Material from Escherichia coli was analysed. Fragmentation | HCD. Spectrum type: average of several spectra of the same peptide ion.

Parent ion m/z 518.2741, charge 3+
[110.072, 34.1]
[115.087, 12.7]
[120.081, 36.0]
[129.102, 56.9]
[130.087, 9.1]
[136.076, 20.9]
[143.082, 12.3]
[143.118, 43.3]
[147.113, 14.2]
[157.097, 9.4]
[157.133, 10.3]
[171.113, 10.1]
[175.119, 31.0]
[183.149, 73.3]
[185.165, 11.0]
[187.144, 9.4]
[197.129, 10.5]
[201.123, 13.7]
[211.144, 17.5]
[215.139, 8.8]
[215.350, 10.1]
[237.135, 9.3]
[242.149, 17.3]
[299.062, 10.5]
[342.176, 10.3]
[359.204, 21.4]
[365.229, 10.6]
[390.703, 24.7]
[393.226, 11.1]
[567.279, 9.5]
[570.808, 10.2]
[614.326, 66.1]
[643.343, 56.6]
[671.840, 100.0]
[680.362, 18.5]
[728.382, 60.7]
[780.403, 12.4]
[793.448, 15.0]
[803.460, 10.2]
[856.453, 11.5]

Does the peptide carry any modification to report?
Modifications to report: none.

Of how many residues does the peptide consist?
15 residues.

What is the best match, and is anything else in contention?
1. PLDSGARPTLGEPSR - 99%

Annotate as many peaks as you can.
175.119 y1; 359.204 y3; 856.453 y8; 570.808 y11^2+; 614.326 y12^2+; 671.840 y13^2+; 728.382 y14^2+; 211.144 b2; 342.176 y3-NH3; 183.149 a2; 143.118 int. LG-CO; 171.113 int. LG; 187.144 int. TL-CO; 197.129 int. TL-H2O; 215.139 int. TL

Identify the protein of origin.
Uncharacterized lipoprotein YeaY (yeaY, P0AA91), residues 80 to 94.